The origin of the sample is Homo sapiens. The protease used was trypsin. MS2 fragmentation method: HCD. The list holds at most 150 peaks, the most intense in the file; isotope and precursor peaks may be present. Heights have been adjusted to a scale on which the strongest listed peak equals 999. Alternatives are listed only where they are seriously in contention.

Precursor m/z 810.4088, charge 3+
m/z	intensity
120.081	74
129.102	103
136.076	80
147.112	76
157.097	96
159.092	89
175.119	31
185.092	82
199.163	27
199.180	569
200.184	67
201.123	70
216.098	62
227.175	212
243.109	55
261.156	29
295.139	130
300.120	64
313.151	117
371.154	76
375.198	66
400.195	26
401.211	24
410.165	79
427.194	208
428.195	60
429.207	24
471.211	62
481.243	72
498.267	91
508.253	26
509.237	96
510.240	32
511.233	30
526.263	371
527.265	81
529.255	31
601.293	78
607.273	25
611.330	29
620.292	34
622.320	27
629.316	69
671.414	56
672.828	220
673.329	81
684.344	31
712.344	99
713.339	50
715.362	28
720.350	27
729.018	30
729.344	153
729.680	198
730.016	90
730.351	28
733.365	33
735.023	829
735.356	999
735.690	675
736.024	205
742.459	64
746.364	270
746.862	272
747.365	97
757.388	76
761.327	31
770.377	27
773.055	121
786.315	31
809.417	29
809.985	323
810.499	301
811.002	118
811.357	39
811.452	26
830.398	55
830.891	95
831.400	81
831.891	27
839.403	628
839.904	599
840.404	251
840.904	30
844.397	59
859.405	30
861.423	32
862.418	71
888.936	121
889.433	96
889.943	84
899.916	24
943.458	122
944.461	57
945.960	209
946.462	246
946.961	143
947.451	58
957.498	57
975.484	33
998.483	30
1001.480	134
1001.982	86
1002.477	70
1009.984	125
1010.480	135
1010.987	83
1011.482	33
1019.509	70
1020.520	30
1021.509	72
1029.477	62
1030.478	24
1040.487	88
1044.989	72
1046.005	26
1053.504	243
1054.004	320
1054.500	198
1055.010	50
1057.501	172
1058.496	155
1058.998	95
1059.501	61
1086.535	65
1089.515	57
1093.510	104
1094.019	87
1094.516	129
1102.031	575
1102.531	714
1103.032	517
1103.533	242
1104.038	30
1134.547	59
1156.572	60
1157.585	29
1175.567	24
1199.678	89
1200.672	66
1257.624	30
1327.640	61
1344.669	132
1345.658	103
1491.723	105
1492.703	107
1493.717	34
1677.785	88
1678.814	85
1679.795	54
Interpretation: ILPSQNVWFSTVNGERPENNK
P(correct): 99%
PTMs: none; Calculated monoisotopic mass: 2428.2135 Da; Precursor mass error: -3.7 ppm; Intensity explained: 76%; Bonds covered: 17 of 20; Protein: Protocadherin Fat 3 (FAT3, Q8TDW7); Location: 2732-2752; Organism: Homo sapiens; Measured neutral mass: 2428.205 Da; Order not fixed by the main ion series: G14-E15, P17-E18
Fragment assignments: 147.112 = y1 | 261.156 = y2 | 375.198 = y3 | 601.293 = y5 | 757.388 = y6 | 943.458 = y8 | 1057.501 = y9 | 529.255 = y9++ | 1156.572 = y10 | 1257.624 = y11 | 629.316 = y11++ | 672.828 = y12++ | 1491.723 = y13 | 746.364 = y13++ | 1677.785 = y14 | 839.403 = y14++ | 888.936 = y15++ | 945.960 = y16++ | 1009.984 = y17++ | 1053.504 = y18++ | 1102.031 = y19++ | 735.023 = y19+++ | 227.175 = b2 | 129.102 = y1-H2O | 830.398 = y14-H2O++ | 830.891 = y14-NH3++ | 1001.480 = y17-NH3++ | 1044.989 = y18-NH3++ | 1093.510 = y19-NH3++ | 1019.509 = b18-NH3++ | 199.180 = a2 | 157.097 = internal PS-CO | 185.092 = internal PS | 201.123 = internal TV | 216.098 = internal SQ | 243.109 = internal QN | 295.139 = internal PSQ-H2O | 313.151 = internal PSQ | 400.195 = internal NVW | 427.194 = internal PSQN | 429.207 = internal SQNV | 526.263 = internal PSQNV | 712.344 = internal PSQNVW | 120.081 = Imm-F | 159.092 = Imm-W | 200.184 = a2 13C | 428.195 = internal PSQN 13C | 527.265 = internal PSQNV 13C | 673.329 = y12++ 13C | 735.356 = y19+++ 13C | 735.690 = y19+++ 13C2 | 736.024 = y19+++ 13C3 | 746.862 = y13++ 13C | 747.365 = y13++ 13C2 | 831.400 = y14-NH3++ 13C | 839.904 = y14++ 13C | 840.404 = y14++ 13C2 | 840.904 = y14++ 13C3 | 889.433 = y15++ 13C | 889.943 = y15++ 13C2 | 944.461 = y8 13C | 946.462 = y16++ 13C | 946.961 = y16++ 13C2 | 1001.982 = y17-NH3++ 13C | 1002.477 = y17-NH3++ 13C2 | 1010.480 = y17++ 13C | 1010.987 = y17++ 13C2 | 1011.482 = y17++ 13C3 | 1054.004 = y18++ 13C | 1054.500 = y18++ 13C2 | 1055.010 = y18++ 13C3 | 1058.496 = y9 13C | 1059.501 = y9 13C2 | 1094.019 = y19-NH3++ 13C | 1094.516 = y19-NH3++ 13C2 | 1102.531 = y19++ 13C | 1103.032 = y19++ 13C2 | 1103.533 = y19++ 13C3 | 1157.585 = y10 13C